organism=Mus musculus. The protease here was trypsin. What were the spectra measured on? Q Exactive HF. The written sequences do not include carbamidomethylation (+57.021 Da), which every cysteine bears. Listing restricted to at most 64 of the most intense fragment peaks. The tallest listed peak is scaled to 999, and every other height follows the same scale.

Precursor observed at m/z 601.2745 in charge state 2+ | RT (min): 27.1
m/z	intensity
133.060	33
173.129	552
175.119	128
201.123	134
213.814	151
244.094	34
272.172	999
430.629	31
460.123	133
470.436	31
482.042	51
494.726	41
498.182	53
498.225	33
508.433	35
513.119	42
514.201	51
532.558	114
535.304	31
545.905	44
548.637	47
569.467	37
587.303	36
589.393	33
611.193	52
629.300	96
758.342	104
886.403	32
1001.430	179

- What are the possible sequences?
  SLDQENQDPR, probability 99%

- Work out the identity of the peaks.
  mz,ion
272.17,y2
173.13,a2
1001.43,y8
201.12,b2
175.12,y1
758.34,y6
629.30,y5
244.09,int(DQ)
886.40,y7

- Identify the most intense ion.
  The peak at m/z 272.172 comes from y2, that is, the last 2 residues (PR), charge 1+.

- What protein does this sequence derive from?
  Tastin (Troap, B7ZNG4), residues 39 to 48.

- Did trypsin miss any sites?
  Zero missed sites.